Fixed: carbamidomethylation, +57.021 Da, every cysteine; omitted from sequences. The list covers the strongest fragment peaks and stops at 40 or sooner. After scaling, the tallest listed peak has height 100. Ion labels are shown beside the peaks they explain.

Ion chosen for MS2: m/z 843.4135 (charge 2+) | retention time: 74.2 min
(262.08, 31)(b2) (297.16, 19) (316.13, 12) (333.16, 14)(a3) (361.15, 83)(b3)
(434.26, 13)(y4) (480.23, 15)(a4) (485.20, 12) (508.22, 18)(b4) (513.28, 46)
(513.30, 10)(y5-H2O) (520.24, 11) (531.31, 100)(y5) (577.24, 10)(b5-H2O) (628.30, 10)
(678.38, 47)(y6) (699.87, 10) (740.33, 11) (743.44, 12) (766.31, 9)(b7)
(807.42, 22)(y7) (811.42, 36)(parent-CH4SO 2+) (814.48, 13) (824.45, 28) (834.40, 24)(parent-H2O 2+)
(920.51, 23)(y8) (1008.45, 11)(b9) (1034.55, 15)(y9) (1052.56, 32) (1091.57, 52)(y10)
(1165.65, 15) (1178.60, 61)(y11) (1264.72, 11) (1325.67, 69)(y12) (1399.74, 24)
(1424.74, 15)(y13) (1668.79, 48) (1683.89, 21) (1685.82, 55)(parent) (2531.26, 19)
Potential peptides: {"M(ox)NVFSGNLEFPSISK": "99%"}
Modified residues: oxidation on M1; Chemical formula: C75H116N18O24S; Theoretical neutral mass: 1684.8131 Da; Error: -0.4 ppm; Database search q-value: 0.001; Precursor neutral mass: 1684.812 Da; Residues whose order the peaks leave open: M1-N2, S12-K15

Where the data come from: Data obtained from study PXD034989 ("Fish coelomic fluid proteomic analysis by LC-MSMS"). The protease used was trypsin. The mass spectrometer was timsTOF Pro.